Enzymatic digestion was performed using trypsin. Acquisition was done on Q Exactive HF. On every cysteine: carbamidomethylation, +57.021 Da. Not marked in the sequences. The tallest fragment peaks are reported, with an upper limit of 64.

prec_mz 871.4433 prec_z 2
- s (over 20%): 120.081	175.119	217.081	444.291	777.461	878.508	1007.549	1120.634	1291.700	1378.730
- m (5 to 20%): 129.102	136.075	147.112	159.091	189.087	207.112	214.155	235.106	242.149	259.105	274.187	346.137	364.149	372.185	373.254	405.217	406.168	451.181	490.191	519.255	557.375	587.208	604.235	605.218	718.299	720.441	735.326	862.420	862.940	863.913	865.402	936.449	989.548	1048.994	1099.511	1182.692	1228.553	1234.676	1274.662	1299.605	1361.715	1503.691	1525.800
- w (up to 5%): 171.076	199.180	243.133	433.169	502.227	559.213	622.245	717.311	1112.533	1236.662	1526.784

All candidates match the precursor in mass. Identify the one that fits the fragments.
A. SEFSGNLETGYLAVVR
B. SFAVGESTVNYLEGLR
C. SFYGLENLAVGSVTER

Answer: A (SEFSGNLETGYLAVVR).

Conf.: high, 99%
Explained peaks: immonium F at 120.081, immonium Y at 136.075, y1+ at 175.119, a2+ at 189.087, internal FS-CO at 207.112, b2+ at 217.081, internal FS at 235.106, internal LE at 243.133, internal SGN at 259.105, y2+ at 274.187, b3-H2O+ at 346.137, b3+ at 364.149, internal SGNL at 372.185, y3+ at 373.254, internal FSGN at 406.168, b4-H2O+ at 433.169, y4+ at 444.291, b4+ at 451.181, b5-H2O+ at 490.191, y5+ at 557.375, b6-H2O+ at 604.235, b6-NH3+ at 605.218, b6+ at 622.245, b7-NH3+ at 718.299, y6+ at 720.441, b7+ at 735.326, y7+ at 777.461, y8+ at 878.508, y9-H2O+ at 989.548, y9+ at 1007.549, y10+ at 1120.634, y11+ at 1234.676, y12-NH3+ at 1274.662, y12+ at 1291.700, y13+ at 1378.730, y14+ at 1525.800